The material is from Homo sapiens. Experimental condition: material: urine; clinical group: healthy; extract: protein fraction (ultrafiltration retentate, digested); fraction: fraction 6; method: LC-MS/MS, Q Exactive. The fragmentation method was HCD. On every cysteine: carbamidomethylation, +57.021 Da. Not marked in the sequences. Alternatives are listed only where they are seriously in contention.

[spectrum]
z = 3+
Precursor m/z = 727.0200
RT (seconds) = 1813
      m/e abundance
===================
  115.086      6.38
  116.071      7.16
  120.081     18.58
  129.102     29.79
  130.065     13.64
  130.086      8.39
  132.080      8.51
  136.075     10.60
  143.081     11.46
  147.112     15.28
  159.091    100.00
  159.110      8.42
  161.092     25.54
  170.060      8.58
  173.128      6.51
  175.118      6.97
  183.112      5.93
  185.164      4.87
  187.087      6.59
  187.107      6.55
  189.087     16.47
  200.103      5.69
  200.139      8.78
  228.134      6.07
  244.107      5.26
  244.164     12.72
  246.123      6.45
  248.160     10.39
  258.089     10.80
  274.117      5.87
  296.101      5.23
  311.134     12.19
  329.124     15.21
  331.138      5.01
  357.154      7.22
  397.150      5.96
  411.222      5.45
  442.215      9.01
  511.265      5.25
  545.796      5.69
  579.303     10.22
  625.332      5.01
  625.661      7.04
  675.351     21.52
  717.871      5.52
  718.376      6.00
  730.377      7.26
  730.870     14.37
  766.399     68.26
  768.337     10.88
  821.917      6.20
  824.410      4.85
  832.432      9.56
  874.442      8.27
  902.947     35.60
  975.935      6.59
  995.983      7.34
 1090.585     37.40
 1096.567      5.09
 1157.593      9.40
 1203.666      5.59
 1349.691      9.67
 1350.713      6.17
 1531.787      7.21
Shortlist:
1) TSWGSEPCALPERPSLYTK	0.99
Modifications: only the fixed ones; Chemical formula: C96H147N25O31S; Precursor error: -1.6 ppm; Explained intensity: 61%; Species: Homo sapiens
Peak assignments:
y2-NH3++ 116.07
y1-H2O 129.10
y1-NH3 130.09
immonium Y 136.08
y1 147.11
immonium W 159.09
a2 161.09
b2 189.09
WG internal 244.11
SW-CO internal 246.12
y2 248.16
PC internal 258.09
SW internal 274.12
PCA internal 329.12
SWG internal 331.14
b3-H2O 357.15
y3 411.22
y9++ 545.80
y12++ 717.87
y12++ M+1 718.38
y13++ 766.40
y14-H2O++ 821.92
y15++ 874.44
y16++ 902.95
y17++ 995.98
y9 1090.59
y10 1203.67
y13 1531.79